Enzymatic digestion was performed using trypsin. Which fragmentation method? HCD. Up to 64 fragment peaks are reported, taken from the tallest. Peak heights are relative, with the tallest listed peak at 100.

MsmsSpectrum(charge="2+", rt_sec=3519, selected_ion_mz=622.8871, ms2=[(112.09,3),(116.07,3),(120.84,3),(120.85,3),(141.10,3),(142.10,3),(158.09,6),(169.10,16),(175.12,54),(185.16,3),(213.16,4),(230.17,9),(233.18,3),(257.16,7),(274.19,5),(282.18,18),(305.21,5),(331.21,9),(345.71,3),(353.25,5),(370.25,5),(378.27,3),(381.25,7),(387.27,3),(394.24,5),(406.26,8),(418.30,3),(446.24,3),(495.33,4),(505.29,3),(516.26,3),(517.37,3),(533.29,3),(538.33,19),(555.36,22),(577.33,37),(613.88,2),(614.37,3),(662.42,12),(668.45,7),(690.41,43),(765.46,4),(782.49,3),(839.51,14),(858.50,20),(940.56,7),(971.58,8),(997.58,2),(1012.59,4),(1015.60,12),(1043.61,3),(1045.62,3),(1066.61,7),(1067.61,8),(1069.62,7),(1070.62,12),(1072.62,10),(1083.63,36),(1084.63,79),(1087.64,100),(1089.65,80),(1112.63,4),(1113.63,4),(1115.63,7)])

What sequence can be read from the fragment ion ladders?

Precursor at m/z 622.8871 and 2+, hence neutral mass 1243.760 Da.

y ladder, starting at 19.018 for water plus a proton, read from the C-terminus:
y1 175.12: +156.10 = R
y2 274.19: +99.07 = V
y3 387.27: +113.08 = L/I
y5 555.36: +168.09 = a gap that may be A + P (this step gives no order)
y6 668.45: +113.09 = L/I
y7 782.49: +114.04 = N
y8 839.51: +57.02 = G
Subtracting the last y ion from MH+: 405.26 = T with the terminal +304.21

b fragments, read from the N-terminus, starting with one proton (1.007):
b1 406.26: +405.25 = T with the terminal +304.21
b3 577.33: +171.07 = a gap that may be G + N (this step gives no order)
b4 690.41: +113.08 = L/I
b6 858.50: +168.09 = a gap that may be A + P (this step gives no order)
b7 971.58: +113.08 = L/I
Difference between MH+ less water and the last b ion: 255.18 = a gap that may be R + V (this step gives no order)

From these steps alone: (tmtpro)-TGNL(168.09 Da)LVR. L = Leu or Ile.

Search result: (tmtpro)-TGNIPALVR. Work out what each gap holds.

PA accounts for the 168.09 gap (calc. 168.090).
Whole peptide: calculated 1243.757 Da, measured 1243.760.

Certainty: 0.99
Matched peaks: y1 (175.12), y2 (274.19), y3 (387.27), y5 (555.36), y6 (668.45), y7 (782.49), y8 (839.51), b1 (406.26), b3 (577.33), b4 (690.41), b6 (858.50), b7 (971.58), y1-NH3 (158.09), y2-NH3 (257.16), y3-NH3 (370.25), y5-NH3 (538.33), y7-NH3 (765.46), a1 (378.27), a4 (662.42), precursor-H2O++ (613.88), precursor-NH3++ (614.37), internal IPA (282.18), internal PALV (381.25), imm R-NH3 (112.09), cleaved tag (305.21)